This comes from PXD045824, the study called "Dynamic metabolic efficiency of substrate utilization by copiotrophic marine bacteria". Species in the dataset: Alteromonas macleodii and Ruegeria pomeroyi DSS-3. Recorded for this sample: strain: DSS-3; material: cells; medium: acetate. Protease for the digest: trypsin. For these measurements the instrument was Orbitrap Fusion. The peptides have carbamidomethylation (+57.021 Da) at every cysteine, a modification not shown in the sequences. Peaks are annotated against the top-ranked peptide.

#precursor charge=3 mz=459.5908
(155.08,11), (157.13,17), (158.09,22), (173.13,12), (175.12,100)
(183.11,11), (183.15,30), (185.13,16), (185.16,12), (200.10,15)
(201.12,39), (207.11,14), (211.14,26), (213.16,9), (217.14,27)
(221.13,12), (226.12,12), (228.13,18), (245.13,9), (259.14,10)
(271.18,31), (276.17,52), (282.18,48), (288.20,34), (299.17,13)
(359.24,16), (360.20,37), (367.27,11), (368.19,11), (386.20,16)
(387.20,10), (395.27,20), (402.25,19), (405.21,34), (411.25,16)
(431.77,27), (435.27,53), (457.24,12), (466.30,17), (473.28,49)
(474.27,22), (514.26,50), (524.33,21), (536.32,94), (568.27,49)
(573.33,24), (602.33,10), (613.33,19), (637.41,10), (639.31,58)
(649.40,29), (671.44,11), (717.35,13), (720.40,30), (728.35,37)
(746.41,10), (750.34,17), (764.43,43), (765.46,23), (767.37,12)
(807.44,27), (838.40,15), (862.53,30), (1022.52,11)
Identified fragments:
mz,ion
158.09,y1-NH3
175.12,y1
183.11,b2-NH3
228.13,internal-AGV
271.18,b3
288.20,y2
368.19,b4-H2O
386.20,b4
435.27,y3
457.24,b5
514.26,b6
536.32,y4
613.33,b7
649.40,y5
728.35,b8
746.41,y6-H2O
764.43,y6
Best match: KAADAGVDLTFLR (99%)
Modifications: none; Precursor error: +3.3 ppm; Share of listed intensity explained: 37%; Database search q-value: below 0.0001; From protein: UDP-N-acetylenolpyruvoylglucosamine reductase (murB, Q5LU58); Protein positions: 105-117; Species: Ruegeria pomeroyi; Observed mass: 1375.751 Da
Likely co-fragmented peptide: GSPLALAQAYETR [z=3] - y2 276.17, y3 405.21, y4 568.27, y5 639.31, y6 767.37, y7 838.40, y9 1022.52